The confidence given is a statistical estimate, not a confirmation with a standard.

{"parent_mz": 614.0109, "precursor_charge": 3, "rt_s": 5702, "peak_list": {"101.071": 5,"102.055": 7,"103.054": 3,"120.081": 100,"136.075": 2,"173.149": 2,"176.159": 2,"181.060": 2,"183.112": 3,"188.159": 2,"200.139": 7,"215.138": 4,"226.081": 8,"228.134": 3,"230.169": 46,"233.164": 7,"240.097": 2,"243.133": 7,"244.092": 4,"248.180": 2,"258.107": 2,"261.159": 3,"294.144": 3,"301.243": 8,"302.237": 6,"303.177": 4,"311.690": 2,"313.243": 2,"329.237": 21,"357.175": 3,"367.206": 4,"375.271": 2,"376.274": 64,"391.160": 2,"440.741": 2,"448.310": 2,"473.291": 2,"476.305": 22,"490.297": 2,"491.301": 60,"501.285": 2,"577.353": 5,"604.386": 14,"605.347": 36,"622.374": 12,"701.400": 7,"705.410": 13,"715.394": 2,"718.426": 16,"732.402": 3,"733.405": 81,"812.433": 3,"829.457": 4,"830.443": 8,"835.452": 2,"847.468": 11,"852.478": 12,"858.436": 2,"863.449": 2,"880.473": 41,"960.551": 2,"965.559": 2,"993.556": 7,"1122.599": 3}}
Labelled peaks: y_1 +K(tmt) (376.274); y_2 +D (491.301); y_3 +L (604.386); y_4 +N (718.426); y_5 +E (847.468); y_6 +L (960.551); b_1 +(tmt)-V (329.237); b_2 +F (476.305); b_3 +E (605.347); b_4 +Q (733.405); b_5 +F (880.473); b_6 +L (993.556); b_7 +E (1122.599); y_2-H2O (473.291); y_4-NH3 (701.400); y_5-H2O (829.457); y_5-NH3 (830.443); b_4-H2O (715.394); b_5-NH3 (863.449); a_1 (301.243); a_2 (448.310); a_3 (577.353); a_4 (705.410); a_5 (852.478); a_6 (965.559); internal NL-CO (200.139); internal LE-CO (215.138); internal EN-H2O (226.081); internal NL (228.134); internal FL-CO (233.164); internal EQ-H2O (240.097); internal LE (243.133); internal EN (244.092); internal EQ (258.107); internal FL (261.159); internal LEN (357.175); Q immonium (101.071); E immonium (102.055); F immonium (120.081); tag ion (230.169)
Peptide: (tmt)-VFEQFLENLDK(tmt)
How sure: 99%
Chemical formula: C80[13C]8H136N16[15N]2O24
Monoisotopic mass: 1839.0184 Da
Error: -4.1 ppm
From protein: DNA primase small subunit (Prim1, P20664)
Organism: Mus musculus
Precursor neutral mass: 1839.011 Da

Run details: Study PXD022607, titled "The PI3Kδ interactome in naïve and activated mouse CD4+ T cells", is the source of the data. The sample was obtained from Mus musculus. Protease: trypsin. Instrument: Q Exactive Plus (fragmentation by HCD).